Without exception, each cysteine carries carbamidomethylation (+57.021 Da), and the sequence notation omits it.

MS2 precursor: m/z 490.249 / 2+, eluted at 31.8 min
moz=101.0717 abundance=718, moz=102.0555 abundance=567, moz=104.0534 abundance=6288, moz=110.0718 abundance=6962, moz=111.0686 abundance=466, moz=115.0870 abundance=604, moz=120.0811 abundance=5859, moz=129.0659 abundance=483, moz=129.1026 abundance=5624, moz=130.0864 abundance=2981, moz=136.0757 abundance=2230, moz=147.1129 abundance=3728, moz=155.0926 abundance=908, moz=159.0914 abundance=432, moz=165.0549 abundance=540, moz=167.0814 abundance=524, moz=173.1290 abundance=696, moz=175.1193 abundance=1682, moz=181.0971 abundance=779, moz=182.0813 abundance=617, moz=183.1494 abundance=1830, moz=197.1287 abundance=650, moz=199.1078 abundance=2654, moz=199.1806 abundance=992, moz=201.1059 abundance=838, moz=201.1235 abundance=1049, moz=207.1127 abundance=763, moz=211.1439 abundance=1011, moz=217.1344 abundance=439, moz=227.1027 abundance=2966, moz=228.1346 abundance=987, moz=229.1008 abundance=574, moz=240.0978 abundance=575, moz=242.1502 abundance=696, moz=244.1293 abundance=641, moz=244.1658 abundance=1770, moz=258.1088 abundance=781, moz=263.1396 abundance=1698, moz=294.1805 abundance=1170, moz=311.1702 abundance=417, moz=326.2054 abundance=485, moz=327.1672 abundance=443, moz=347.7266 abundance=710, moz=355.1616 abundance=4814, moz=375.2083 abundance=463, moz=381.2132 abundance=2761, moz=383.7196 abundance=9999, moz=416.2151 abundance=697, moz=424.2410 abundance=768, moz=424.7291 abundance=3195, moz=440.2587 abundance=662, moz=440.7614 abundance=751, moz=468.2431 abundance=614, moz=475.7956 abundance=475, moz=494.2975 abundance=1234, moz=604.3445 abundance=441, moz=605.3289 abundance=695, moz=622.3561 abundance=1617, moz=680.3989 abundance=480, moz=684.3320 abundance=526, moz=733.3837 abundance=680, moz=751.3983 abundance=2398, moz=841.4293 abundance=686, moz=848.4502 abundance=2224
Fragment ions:
147.1129	y1
294.1805	y2
381.2132	y3
494.2975	y4
622.3561	y5
751.3983	y6
848.4502	y7
424.7291	y7++
229.1008	b2
129.1026	y1-H2O
130.0864	y1-NH3
604.3445	y5-H2O
605.3289	y5-NH3
733.3837	y6-H2O
416.2151	y7-NH3++
201.1059	a2
355.1616	internal PEQ
468.2431	internal PEQI
101.0717	imm(Q)
102.0555	imm(E)
104.0534	imm(M)
120.0811	imm(F)
Plausible peptides:
- MPEQISFK | very high
Monoisotopic mass: 978.4845 Da
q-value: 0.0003
Measured neutral mass: 978.483 Da

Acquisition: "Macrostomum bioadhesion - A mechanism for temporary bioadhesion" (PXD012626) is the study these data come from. Material from Macrostomum lignano was analysed. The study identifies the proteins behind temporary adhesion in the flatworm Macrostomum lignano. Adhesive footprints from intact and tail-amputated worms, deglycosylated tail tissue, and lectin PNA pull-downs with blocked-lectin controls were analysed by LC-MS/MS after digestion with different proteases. Conditions of this sample: strain: DV1. The protease used was trypsin. Recorded with HCD fragmentation (instrument: Q Exactive).